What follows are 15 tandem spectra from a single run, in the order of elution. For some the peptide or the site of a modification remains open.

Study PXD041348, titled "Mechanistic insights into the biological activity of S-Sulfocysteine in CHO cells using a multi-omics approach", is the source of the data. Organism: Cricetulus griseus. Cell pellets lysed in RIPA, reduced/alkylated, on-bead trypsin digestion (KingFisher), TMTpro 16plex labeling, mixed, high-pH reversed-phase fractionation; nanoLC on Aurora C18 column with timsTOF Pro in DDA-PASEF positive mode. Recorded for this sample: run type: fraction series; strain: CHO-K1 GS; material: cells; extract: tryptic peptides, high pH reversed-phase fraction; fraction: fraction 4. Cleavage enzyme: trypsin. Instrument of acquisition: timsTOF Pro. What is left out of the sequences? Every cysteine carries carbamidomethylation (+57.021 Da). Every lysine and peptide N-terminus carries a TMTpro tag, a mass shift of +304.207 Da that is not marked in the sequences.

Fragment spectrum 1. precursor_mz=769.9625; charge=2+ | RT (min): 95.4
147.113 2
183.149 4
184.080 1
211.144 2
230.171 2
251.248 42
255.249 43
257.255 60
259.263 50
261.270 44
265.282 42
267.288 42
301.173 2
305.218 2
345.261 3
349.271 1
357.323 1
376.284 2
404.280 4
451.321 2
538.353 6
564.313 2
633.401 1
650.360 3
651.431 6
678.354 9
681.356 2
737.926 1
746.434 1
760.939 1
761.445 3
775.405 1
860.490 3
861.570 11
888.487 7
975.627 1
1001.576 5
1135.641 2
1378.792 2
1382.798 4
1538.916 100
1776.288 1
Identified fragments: 451.321 = y1; 538.353 = y2; 651.431 = y3; 861.570 = y5; 975.627 = y6; 1135.641 = y7; 404.280 = b1; 564.313 = b2; 678.354 = b3; 775.405 = b4; 888.487 = b5; 1001.576 = b6; 376.284 = a1; 650.360 = a3; 860.490 = a5; 761.445 = prec-NH3^2; 1538.916 = prec
ID: VCNPIISK
Probability: 0.90
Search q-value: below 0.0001 | Precursor neutral mass: 1537.910 Da

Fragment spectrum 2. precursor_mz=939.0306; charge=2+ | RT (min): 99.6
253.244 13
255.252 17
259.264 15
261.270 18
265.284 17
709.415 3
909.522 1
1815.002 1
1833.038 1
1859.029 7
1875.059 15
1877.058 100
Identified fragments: 709.415 = y4; 909.522 = y6; 1877.058 = prec
ID: FTNSLTTVGSNK
Probability: 0.60
Precursor neutral mass: 1876.047 Da

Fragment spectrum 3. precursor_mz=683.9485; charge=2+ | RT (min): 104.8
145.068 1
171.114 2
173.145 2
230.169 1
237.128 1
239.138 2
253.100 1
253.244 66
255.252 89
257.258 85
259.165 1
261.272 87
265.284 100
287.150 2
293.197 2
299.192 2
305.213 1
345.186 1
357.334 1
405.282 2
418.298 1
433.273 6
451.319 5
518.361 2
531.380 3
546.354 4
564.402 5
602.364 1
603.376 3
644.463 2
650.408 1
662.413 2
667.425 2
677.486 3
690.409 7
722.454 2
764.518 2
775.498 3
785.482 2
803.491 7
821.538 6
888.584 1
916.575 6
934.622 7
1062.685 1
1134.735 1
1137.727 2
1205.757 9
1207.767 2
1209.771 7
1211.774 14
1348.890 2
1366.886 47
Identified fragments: 451.319 = y1; 564.402 = y2; 677.486 = y3; 764.518 = y4; 821.538 = y5; 934.622 = y6; 433.273 = b1; 546.354 = b2; 603.376 = b3; 690.409 = b4; 803.491 = b5; 916.575 = b6; 785.482 = b5-H2O; 518.361 = a2; 662.413 = a4; 775.498 = a5; 888.584 = a6; 1366.886 = prec; 305.213 = tag ion
ID: QLGSILK
Probability: 0.80
Next best: QLGSLLK (confidence 0.10)
Precursor neutral mass: 1365.882 Da

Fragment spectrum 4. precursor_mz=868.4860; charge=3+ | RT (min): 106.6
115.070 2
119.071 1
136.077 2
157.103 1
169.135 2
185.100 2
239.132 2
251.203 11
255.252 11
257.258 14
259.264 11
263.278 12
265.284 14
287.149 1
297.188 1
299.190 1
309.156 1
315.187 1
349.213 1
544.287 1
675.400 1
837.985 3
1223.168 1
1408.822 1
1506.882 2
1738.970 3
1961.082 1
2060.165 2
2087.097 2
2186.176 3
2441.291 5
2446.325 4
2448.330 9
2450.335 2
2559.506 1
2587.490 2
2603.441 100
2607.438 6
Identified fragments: 544.287 = y5; 2087.097 = y20; 2186.176 = y21; 1961.082 = b16; 2060.165 = b17; 136.077 = imm Y
ID: IVYSPVAGTRPSESIVVPGNTR
Probability: 0.60
Precursor neutral mass: 2602.436 Da

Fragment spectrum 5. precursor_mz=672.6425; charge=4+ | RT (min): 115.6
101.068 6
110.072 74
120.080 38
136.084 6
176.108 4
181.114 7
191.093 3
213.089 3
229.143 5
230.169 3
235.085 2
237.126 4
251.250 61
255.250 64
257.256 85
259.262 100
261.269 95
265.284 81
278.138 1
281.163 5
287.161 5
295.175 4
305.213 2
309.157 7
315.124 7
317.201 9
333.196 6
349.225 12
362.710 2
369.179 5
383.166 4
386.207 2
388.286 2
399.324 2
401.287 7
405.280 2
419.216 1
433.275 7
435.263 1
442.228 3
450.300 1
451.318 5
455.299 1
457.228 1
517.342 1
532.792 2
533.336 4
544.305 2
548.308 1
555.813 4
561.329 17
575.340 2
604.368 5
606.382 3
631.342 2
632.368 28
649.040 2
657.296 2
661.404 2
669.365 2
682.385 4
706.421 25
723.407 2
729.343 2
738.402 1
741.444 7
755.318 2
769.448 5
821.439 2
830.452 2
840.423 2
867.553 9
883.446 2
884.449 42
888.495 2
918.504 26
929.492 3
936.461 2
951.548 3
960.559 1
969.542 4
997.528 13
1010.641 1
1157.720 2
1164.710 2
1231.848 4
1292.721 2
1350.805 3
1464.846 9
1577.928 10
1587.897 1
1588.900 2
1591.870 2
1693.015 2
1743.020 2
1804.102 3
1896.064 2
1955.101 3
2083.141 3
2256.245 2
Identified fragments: 401.287 = y3; 706.421 = y6; 821.439 = y7; 918.504 = y8; 1350.805 = y9; 1464.846 = y10; 1577.928 = y11; 1804.102 = y13; 433.275 = b1; 561.329 = b2; 632.368 = b3; 884.449 = b5; 997.528 = b6; 555.813 = b7^2; 951.548 = y14-NH3^2; 544.305 = b2-NH3; 405.280 = a1; 533.336 = a2; 604.368 = a3; 969.542 = a6; 110.072 = imm H; 120.080 = imm F; 305.213 = tag ion
ID: QQAHDLLINKPDGTFLLR
Probability: 0.99
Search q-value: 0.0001 | Precursor neutral mass: 2686.541 Da

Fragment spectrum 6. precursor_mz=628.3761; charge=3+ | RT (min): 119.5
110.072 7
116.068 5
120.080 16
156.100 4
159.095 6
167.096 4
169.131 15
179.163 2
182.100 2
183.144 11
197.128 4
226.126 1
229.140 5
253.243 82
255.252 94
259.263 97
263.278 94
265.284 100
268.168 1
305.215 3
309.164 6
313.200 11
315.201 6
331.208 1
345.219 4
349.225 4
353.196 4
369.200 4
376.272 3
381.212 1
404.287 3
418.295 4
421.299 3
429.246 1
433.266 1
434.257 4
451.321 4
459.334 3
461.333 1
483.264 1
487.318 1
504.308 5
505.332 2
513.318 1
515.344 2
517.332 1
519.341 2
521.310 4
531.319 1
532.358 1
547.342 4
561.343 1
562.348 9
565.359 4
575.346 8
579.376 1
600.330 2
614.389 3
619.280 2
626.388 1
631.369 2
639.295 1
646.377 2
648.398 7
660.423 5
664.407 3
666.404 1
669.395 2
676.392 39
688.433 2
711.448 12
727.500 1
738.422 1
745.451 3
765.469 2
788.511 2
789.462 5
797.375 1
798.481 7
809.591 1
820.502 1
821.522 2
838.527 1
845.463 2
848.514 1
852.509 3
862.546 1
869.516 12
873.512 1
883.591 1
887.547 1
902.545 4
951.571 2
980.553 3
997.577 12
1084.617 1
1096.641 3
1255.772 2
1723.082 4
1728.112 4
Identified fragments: 331.208 = y3; 711.448 = y7; 798.481 = y8; 869.516 = y9; 997.577 = y10; 505.332 = b2; 562.348 = b3; 676.392 = b4; 313.200 = y3-H2O; 980.553 = y10-NH3; 487.318 = b2-H2O; 648.398 = a4; 305.215 = tag ion
ID: VTGNPLQASPVALGVR
Probability: 0.90
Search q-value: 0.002 | Precursor neutral mass: 1882.106 Da
Looks chimeric with: QAALGAGLPISTPCTTVNK, 4+, precursor 627.61. Ions: 451.321 = y1; 504.308 = b2; 565.359 = y2; 575.346 = b3; 688.433 = b4; 745.451 = b5; 873.512 = b7

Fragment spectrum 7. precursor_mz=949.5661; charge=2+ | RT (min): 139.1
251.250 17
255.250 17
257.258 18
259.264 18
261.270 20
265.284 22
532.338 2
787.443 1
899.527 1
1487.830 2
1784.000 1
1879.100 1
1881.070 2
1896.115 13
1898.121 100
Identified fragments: 532.338 = b2; 1898.121 = prec
ID: NLPDLAAYTALK
Probability: 0.60
Precursor neutral mass: 1897.118 Da

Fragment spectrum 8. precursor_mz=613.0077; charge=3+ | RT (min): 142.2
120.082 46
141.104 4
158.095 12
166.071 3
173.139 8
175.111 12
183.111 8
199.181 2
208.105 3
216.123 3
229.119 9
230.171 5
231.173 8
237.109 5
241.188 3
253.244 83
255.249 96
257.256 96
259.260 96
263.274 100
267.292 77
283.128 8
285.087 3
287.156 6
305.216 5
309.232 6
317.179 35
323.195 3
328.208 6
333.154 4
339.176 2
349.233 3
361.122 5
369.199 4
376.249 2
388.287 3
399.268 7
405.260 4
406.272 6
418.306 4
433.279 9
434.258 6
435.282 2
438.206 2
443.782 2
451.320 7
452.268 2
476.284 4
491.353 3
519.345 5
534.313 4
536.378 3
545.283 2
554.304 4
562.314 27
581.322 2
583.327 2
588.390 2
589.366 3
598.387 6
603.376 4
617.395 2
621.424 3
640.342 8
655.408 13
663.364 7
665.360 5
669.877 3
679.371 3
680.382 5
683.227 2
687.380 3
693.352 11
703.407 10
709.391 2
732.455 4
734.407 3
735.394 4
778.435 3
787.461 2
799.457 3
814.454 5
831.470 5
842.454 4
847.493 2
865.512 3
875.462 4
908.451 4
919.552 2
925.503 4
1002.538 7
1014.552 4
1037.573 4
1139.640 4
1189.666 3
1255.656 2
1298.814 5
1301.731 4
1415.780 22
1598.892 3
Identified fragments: 476.284 = y4; 589.366 = y5; 703.407 = y6; 831.470 = y7; 434.258 = b1; 562.314 = b2; 693.352 = b3; 158.095 = y1-NH3; 814.454 = y7-NH3; 1014.552 = y9-NH3; 545.283 = b2-NH3; 875.462 = b5-H2O; 534.313 = a2; 665.360 = a3; 305.216 = tag ion
ID: EQMISLQNLLTSR
Probability: 0.90
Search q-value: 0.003 | Precursor neutral mass: 1836.001 Da

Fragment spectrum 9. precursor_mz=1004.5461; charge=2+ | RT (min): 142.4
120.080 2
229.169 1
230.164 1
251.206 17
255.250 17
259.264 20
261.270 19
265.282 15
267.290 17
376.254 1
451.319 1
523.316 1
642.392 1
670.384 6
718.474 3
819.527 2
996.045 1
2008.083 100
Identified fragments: 451.319 = y1; 718.474 = y4; 819.527 = y5; 376.254 = b1; 523.316 = b2; 670.384 = b3; 642.392 = a3; 996.045 = prec-NH3^2; 2008.083 = prec; 120.080 = imm F
ID: AFFPCFDTPAVK
Probability: 0.90
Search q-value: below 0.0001 | Precursor neutral mass: 2007.078 Da

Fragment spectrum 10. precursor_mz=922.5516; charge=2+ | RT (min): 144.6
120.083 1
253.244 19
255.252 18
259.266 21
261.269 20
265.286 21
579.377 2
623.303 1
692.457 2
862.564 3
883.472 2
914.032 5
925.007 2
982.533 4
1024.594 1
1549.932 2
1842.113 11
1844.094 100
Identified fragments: 579.377 = y2; 692.457 = y3; 862.564 = y5; 623.303 = b3; 883.472 = b5; 982.533 = b6; 914.032 = prec-NH3^2; 1844.094 = prec; 120.083 = imm F
ID: GCTFLVGLIQK
Probability: 0.90
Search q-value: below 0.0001 | Precursor neutral mass: 1843.089 Da

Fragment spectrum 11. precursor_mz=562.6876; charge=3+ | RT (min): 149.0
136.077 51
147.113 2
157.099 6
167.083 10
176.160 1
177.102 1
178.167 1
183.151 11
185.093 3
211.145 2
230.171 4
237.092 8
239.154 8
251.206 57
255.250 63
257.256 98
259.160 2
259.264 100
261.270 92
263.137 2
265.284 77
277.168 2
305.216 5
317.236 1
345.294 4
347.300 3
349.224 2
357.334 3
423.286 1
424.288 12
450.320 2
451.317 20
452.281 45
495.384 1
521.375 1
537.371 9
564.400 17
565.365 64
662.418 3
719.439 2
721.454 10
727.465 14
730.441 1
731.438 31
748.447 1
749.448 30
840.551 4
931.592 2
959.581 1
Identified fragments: 451.317 = y1; 564.400 = y2; 727.465 = y3; 840.551 = y4; 452.281 = b1; 565.365 = b2; 662.418 = b3; 749.448 = b4; 959.581 = b6; 731.438 = b4-H2O; 424.288 = a1; 537.371 = a2; 721.454 = a4; 931.592 = a6; 136.077 = imm Y; 305.216 = tag ion
ID: FLPSPLYLK
Probability: 0.99
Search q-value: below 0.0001 | Precursor neutral mass: 1685.041 Da

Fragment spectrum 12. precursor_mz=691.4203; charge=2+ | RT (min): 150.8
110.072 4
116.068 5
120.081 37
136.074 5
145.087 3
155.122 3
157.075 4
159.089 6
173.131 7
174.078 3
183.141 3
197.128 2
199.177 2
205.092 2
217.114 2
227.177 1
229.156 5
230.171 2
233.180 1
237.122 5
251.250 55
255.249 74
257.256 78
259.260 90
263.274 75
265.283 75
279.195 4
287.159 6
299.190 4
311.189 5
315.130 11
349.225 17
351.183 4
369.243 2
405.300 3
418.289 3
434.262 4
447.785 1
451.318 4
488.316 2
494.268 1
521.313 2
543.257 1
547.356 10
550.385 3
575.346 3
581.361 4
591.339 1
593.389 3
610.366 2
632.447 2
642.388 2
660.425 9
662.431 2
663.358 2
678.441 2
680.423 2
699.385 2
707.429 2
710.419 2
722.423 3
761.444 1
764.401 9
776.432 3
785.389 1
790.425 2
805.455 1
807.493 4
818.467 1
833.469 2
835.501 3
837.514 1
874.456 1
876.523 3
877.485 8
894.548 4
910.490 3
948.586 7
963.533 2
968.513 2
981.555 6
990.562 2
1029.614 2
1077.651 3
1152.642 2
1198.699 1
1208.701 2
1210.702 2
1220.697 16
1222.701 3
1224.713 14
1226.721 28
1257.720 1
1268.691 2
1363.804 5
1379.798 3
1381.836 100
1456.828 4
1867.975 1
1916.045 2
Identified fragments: 488.316 = y4; 575.346 = y5; 722.423 = y6; 835.501 = y7; 948.586 = y8; 660.425 = b3; 807.493 = b4; 981.555 = b6; 818.467 = y7-NH3; 876.523 = b5-H2O; 1381.836 = prec; 120.081 = imm F
ID: ELLFSSLLR
Probability: 0.90
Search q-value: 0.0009 | Precursor neutral mass: 1380.826 Da

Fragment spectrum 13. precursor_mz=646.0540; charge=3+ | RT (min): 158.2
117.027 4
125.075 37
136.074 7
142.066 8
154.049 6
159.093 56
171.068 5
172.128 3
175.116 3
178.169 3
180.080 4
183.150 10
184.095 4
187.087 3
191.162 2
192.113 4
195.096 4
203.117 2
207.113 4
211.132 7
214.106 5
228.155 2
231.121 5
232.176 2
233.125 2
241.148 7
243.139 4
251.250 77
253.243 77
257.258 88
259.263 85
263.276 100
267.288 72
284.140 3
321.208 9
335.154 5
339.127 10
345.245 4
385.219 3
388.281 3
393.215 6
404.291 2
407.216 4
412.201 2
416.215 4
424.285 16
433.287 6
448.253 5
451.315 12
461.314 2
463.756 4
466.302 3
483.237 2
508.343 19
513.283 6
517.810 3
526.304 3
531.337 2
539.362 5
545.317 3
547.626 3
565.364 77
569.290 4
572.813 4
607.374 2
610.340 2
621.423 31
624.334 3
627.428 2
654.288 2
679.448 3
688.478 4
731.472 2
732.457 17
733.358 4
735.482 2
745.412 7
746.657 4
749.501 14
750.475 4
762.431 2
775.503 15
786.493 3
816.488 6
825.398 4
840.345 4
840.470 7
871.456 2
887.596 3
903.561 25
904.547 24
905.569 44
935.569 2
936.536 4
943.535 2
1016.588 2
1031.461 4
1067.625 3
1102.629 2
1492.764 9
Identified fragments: 451.315 = y1; 508.343 = y2; 621.423 = y3; 935.569 = y5; 565.364 = b2; 775.503 = b4; 904.547 = b5; 731.472 = y4-H2O; 732.457 = y4-NH3; 572.813 = y7-NH3^2; 424.285 = a1; 412.201 = internal PWQ; 159.093 = imm W
ID: FIPLEPWQIGK
Probability: 0.99
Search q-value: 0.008 | Precursor neutral mass: 1935.140 Da

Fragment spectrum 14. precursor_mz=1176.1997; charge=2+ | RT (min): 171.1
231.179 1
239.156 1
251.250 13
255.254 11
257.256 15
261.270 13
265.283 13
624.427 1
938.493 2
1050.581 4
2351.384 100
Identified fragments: 1050.581 = b6; 2351.384 = prec
ID: DLQEFIPLINQITAK
Probability: 0.60
Precursor neutral mass: 2350.385 Da

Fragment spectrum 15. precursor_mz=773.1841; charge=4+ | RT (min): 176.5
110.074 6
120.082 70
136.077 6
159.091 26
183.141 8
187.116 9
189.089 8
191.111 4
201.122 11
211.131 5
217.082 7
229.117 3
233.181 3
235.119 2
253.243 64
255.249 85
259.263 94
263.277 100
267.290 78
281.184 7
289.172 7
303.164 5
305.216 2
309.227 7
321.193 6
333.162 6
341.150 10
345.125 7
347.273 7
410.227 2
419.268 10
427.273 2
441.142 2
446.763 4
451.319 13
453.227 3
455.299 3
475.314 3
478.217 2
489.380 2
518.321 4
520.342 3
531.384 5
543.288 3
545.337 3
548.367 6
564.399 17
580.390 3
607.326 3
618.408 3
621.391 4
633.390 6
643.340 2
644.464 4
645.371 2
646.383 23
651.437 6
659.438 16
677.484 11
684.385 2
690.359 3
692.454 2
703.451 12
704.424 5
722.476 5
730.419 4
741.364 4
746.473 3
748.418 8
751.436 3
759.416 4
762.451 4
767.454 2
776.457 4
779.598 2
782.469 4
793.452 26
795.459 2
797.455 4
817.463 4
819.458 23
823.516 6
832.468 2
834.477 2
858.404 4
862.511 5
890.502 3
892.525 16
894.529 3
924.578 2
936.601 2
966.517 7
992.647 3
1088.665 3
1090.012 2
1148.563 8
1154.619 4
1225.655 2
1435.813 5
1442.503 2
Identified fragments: 451.319 = y1; 564.399 = y2; 651.437 = y3; 722.476 = y4; 823.516 = y5; 936.601 = y6; 475.314 = b2; 633.390 = b4; 704.424 = b5; 819.458 = b6; 966.517 = b7; 1435.813 = y11-H2O; 120.082 = imm F; 305.216 = tag ion
ID: LGSAADFLLDISETDLSTLTASIK
Probability: 0.90
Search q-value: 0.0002 | Precursor neutral mass: 3088.707 Da